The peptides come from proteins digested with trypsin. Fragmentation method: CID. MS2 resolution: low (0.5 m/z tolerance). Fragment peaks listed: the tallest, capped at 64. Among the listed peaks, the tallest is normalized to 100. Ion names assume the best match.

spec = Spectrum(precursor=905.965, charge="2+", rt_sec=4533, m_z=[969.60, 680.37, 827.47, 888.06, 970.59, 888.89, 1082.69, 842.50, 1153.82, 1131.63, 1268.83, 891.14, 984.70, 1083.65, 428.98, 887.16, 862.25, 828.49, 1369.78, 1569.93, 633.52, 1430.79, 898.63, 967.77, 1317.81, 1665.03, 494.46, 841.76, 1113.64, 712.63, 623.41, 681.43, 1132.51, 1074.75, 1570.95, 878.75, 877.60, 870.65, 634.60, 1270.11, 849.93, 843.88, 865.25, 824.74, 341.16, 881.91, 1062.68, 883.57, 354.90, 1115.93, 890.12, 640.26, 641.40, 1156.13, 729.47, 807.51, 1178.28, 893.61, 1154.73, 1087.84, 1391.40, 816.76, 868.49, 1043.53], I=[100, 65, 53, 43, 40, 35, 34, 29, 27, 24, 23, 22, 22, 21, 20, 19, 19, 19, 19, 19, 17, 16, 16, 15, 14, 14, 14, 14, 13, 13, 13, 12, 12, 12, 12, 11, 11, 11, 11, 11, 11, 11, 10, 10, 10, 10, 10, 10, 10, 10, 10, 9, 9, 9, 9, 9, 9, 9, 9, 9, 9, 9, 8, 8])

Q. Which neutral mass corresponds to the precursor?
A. Taking the proton mass 1.00728 off the m/z and then multiplying by 2 gives 1809.915 Da.

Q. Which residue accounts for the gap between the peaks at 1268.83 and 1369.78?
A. Observed 100.95, residue mass 101.05, matched to threonine (T).

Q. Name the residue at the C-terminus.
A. Lysine [K].

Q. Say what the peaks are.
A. 494.46 is y(4), 623.41 is y(5) +E, 680.37 is y(6) +G, 827.47 is y(7) +F, 898.63 is y(8) +A, 969.60 is y(9) +A, 1082.69 is y(10) +L, 1153.82 is y(11) +A, 1268.83 is y(12) +D, 1369.78 is y(13) +T, 1569.93 is y(15) +EA, 729.47 is b(7), 842.50 is b(8) +L, 984.70 is b(10) +AA, 1131.63 is b(11) +F, 1317.81 is b(13) +GE, 1430.79 is b(14) +I, 1665.03 is b(16) +YA, 640.26 is b(6)-H2O, 1113.64 is b(11)-H2O, 681.43 is y(6) iso1, 828.49 is y(7) iso1, 970.59 is y(9) iso1, 1083.65 is y(10) iso1, 1132.51 is b(11) iso1, 1154.73 is y(11) iso1, 1570.95 is y(15) iso1

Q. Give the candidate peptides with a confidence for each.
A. {"LQEATDALAAFGEIYAK": "99%"}

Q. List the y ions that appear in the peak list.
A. y4, y5, y6, y7, y8, y9, y10, y11, y12, y13 and y15.

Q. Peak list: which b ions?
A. b7, b8, b10, b11, b13, b14 and b16.